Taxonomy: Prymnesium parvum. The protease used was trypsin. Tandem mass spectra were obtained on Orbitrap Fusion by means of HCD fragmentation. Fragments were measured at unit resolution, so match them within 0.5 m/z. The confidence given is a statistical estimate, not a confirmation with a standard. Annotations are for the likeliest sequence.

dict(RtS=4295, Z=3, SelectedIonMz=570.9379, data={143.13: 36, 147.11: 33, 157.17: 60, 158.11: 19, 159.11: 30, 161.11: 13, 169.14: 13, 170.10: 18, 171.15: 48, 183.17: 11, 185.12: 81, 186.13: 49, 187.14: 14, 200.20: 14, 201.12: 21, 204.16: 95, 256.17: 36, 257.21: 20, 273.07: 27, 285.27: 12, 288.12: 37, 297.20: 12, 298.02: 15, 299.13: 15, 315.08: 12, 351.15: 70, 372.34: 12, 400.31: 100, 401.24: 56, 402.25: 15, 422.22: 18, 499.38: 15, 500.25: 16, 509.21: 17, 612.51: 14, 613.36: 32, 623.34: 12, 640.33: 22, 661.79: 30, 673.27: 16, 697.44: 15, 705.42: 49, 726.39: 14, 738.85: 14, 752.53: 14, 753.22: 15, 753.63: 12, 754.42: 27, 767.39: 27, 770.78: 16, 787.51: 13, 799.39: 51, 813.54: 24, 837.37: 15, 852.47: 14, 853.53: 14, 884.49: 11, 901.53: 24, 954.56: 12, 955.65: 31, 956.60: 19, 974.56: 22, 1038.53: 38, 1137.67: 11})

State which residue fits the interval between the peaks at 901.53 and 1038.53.
The residue mass of histidine (H) is 137.06, which matches the gap of 137.00.

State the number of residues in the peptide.
The peptide is 16 residues long.

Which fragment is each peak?
y1: 147.11
y2: 204.16
y3: 351.15
y4: 422.22
y5(2+): 285.27
y7: 787.51
y8: 901.53
y9: 1038.53
y10: 1137.67
y12(2+): 661.79
y13(2+): 705.42
y14(2+): 770.78
y15(2+): 799.39
b2: 171.15
b7: 673.27
b14(2+): 754.42
a2: 143.13

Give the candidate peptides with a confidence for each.
LGMSGQVHNAM[Oxidation]FAFGK (almost certain, 98%)

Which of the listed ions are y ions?
y1, y2, y3, y4, y5, y7, y8, y9, y10, y12, y13, y14 and y15.

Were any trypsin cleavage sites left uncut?
Count: 0.

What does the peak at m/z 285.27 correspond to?
m/z 285.27 is identified as y5(2+), representing the last 5 residues (FAFGK), charge 2+.